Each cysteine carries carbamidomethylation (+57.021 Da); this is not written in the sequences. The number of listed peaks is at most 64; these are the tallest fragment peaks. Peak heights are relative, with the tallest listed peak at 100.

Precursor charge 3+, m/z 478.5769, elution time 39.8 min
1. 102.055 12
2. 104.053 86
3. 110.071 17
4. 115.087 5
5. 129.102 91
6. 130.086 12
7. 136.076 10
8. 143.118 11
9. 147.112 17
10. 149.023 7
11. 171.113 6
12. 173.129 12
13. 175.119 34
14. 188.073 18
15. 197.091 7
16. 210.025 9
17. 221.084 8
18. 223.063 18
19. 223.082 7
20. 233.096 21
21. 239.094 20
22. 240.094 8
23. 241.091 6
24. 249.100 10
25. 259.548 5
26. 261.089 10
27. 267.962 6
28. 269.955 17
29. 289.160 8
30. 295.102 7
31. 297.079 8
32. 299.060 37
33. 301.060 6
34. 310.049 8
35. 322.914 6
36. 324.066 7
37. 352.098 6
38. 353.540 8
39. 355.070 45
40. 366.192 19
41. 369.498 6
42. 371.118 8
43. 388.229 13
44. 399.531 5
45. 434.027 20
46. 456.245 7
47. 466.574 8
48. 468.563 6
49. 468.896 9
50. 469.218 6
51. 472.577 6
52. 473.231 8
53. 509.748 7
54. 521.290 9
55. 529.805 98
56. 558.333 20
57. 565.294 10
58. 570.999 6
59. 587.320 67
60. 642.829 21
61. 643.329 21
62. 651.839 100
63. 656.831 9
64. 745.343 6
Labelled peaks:
102.055: imm E
104.053: imm M
143.118: int(GL-28)
171.113: int(GL)
175.119: y1
233.096: a2
261.089: b2
289.160: y2
353.540: y9(3+)
388.229: y3
472.577: precursor-18(3+)
521.290: y9-17(2+)
529.805: y9(2+)
558.333: y5
587.320: y10(2+)
642.829: y11-18(2+)
643.329: y11-17(2+)
651.839: y11(2+)
ID: MEDTRDKGLVNR - high
Modified residues: none | Monoisotopic mass: 1432.7093 Da | Error: -0.3 ppm | Matched intensity: 49% | Backbone bonds with an ion: 7 of 11 | Protein: YLP motif-containing protein 1 (YLPM1, P49750) | Residues: 1028-1039

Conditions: Species in the dataset: Homo sapiens and Mus musculus. Peptides were produced with trypsin as the protease. Tandem mass spectra were obtained on Q Exactive.